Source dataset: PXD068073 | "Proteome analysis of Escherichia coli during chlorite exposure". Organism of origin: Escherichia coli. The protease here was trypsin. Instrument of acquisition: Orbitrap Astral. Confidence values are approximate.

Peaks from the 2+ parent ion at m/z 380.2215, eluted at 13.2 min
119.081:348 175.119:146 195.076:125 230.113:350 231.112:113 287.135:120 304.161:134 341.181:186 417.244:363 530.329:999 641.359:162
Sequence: TGAIIER - confident, 99%
Modifications: none
Elemental formula: C32H58N10O11
Calculated monoisotopic mass: 758.4287 Da
Backbone bonds with an ion: 4 of 6
From protein: UPF0225 protein YchJ (ychJ, Q8XDB3)
Location: 106-112
Residues the ladder does not order: T1-A3
Peak labels:
175.119 → y1
230.113 → b3
287.135 → y2-NH3
304.161 → y2
417.244 → y3
530.329 → y4
641.359 → y6-NH3